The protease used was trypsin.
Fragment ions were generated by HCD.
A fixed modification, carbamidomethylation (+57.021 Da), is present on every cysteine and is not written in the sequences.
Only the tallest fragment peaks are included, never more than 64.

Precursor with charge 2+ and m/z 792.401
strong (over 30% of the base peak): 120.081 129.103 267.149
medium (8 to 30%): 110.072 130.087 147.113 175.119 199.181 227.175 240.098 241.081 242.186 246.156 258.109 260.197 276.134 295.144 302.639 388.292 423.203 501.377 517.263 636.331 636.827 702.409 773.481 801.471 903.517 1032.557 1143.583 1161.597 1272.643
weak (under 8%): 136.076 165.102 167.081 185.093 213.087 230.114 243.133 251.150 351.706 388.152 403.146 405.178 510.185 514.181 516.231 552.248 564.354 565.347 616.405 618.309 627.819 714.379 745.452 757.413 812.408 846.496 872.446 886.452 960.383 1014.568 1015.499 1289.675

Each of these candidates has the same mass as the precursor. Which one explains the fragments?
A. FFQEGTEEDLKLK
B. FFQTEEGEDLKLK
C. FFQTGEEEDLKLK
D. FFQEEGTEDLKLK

Answer: D
Per candidate, the matched b and y ions number 12 for A, 10 for B, 10 for C and 14 for D.

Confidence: 99%
Identified fragments: {"immonium F": 120.081, "y1-H2O": 129.103, "y1-NH3": 130.087, "y1": 147.113, "int QE-CO": 230.114, "int QE-H2O": 240.098, "y2-H2O": 242.186, "int QE": 258.109, "y2": 260.197, "a2": 267.149, "int FQ": 276.134, "b2": 295.144, "y3": 388.292, "int GTED": 403.146, "int FQE": 405.178, "b3": 423.203, "y4": 501.377, "b4": 552.248, "y5": 616.405, "y11-H2O++": 636.331, "y11-NH3++": 636.827, "y6": 745.452, "y7": 846.496, "y8": 903.517, "y9": 1032.557, "y10-H2O": 1143.583, "y10": 1161.597, "y11-NH3": 1272.643, "y11": 1289.675}